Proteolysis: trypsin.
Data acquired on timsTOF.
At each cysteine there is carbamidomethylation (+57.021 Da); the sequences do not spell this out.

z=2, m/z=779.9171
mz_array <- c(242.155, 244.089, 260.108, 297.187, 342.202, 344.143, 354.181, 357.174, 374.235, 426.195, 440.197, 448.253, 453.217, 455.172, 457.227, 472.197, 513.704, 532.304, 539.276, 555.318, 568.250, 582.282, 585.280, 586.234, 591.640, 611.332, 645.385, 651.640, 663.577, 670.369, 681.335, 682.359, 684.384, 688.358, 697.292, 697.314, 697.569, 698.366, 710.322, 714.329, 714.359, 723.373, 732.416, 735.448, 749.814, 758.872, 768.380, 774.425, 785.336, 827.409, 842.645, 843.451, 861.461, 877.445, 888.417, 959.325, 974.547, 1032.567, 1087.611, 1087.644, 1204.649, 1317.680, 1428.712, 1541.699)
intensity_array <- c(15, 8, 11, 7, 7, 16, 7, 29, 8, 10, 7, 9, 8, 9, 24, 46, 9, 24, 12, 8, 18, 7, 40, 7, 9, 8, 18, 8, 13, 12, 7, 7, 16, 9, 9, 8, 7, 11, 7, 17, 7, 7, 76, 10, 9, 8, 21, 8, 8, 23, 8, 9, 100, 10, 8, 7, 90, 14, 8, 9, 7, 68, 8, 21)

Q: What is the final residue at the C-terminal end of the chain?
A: Residue: lysine (K).

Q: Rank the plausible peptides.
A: LQDDILESLSQGIK [99%]

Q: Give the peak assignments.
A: int QD (244.089) | int DIL (342.202) | int DDI (344.143) | b3 (357.174) | b4-NH3 (455.172) | int DDIL (457.227) | b4 (472.197) | y5 (532.304) | b5-NH3 (568.250) | b5 (585.280) | y6 (645.385) | a6 (670.369) | b6-NH3 (681.335) | b6 (698.366) | y13-H2O++ (714.359) | y13++ (723.373) | y7 (732.416) | b7 (827.409) | y8-H2O (843.451) | y8 (861.461) | y9 (974.547) | y12 (1317.680) | y13-NH3 (1428.712)

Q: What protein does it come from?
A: DENN domain containing 2D (DENND2D, F1N1V1), residues 357 to 370.

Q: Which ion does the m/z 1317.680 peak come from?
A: Peak at m/z 1317.680, assigned y12: the last 12 residues (DDILESLSQGIK), charge 1+.